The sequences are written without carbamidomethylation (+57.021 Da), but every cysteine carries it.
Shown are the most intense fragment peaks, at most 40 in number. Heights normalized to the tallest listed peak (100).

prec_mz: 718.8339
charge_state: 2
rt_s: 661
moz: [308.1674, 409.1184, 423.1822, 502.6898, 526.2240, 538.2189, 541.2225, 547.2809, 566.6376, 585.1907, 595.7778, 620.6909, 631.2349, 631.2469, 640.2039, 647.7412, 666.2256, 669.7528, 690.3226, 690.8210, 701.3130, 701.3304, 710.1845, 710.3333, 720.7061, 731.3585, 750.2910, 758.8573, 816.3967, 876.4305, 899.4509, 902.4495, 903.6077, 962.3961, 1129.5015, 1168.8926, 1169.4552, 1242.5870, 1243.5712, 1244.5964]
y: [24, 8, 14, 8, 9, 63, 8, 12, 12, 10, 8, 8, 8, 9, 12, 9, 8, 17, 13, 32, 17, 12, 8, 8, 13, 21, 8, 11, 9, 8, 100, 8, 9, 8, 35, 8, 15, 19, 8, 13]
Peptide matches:
  GHLDDPAGQEIER (0.90)
Formula: C59H93N19O23
Calculated mass: 1435.6692 Da
Intensity explained: 44%
Bond coverage: 5 of 12
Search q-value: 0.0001
Measured neutral mass: 1435.653 Da
Termini: one end was not made by the enzyme
Order not shown by the fragments: P6-A7, G8-R13
Annotated peaks:
m/z 308.1674: b3
m/z 538.2189: b5
m/z 690.3226: y12++
m/z 731.3585: y6
m/z 899.4509: y8
m/z 1129.5015: y10
m/z 1242.5870: y11

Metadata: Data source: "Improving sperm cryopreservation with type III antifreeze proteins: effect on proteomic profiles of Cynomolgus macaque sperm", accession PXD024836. Recorded for this sample: organism: Macaca fascicularis; material: sperm. Proteolysis: trypsin. Acquisition instrument: timsTOF Pro.